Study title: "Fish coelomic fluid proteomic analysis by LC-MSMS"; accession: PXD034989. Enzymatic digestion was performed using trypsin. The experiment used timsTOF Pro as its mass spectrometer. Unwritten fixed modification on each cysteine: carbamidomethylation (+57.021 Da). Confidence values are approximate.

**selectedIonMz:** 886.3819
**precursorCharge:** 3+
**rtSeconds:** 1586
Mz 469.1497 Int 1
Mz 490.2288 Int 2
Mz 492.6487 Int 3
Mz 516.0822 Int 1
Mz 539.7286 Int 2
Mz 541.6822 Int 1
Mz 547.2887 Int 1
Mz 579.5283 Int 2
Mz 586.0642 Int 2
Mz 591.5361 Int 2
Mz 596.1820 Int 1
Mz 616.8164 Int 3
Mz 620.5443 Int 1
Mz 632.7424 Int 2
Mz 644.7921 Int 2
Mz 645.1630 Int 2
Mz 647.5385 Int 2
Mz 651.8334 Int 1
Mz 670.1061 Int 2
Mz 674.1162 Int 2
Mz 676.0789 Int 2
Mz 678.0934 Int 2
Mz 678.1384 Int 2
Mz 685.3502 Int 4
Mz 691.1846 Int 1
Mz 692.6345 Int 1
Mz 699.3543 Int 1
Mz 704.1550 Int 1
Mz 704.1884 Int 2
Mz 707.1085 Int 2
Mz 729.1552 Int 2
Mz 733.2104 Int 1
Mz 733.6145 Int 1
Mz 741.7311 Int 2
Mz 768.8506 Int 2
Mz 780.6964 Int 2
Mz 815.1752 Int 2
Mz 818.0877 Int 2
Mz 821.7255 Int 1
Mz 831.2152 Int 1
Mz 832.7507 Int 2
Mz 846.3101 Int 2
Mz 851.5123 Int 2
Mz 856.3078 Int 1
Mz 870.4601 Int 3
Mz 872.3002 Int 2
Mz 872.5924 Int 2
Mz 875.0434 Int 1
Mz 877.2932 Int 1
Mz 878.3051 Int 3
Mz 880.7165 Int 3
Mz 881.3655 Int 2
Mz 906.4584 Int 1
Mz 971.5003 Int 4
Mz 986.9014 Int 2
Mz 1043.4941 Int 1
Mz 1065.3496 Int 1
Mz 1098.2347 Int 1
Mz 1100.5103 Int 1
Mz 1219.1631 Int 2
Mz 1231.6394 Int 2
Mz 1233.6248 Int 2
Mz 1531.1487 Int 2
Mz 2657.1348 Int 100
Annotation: {"y6+": 685.3502, "y8+": 870.4601, "y9+": 971.5003, "y11+": 1231.6394, "y12++": 651.8334, "y16++": 906.4584, "y19++": 1043.4941, "y20++": 1100.5103, "b9++": 541.6822, "b17++": 986.9014, "b9-NH3+": 1065.3496, "parent-NH3+++": 880.7165, "parent+": 2657.1348}
Call: CCHNGCGHVCIAPYTGKPGVCPR
Confidence: probable
Not ruled out: -
Modifications: only the fixed ones
Chemical formula: C108H169N37O32S5
Calculated monoisotopic mass: 2656.1338 Da
Error: -3.7 ppm
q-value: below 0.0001
Precursor neutral mass: 2656.124 Da